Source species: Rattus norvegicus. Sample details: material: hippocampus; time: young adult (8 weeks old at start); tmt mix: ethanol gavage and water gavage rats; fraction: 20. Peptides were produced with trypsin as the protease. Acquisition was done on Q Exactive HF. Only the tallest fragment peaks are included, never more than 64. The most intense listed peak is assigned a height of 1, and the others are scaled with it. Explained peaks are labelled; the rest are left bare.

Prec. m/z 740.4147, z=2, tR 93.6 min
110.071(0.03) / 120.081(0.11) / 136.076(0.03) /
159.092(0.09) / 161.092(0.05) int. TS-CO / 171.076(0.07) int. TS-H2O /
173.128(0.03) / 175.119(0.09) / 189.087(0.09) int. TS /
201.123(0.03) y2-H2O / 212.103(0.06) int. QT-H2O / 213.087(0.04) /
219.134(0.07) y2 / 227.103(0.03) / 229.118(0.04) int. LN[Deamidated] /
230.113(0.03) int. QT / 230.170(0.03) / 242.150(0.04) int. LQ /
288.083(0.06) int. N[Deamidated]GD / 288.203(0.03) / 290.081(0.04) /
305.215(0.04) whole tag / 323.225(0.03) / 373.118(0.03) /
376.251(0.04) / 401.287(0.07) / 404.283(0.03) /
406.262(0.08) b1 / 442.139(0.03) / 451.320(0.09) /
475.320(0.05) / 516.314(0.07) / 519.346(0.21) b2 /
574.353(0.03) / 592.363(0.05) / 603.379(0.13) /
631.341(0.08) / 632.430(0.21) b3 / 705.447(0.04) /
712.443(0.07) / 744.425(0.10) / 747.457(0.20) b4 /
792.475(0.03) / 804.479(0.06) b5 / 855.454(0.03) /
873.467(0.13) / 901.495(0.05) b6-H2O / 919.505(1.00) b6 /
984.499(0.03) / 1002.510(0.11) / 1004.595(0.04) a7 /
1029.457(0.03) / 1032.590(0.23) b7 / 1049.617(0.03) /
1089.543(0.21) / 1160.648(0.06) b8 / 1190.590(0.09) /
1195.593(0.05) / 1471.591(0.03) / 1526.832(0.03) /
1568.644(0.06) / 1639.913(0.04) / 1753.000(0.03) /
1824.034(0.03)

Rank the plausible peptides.
[TMTpro]-TLLN[Deamidated]GDLQTSI, probability 0.99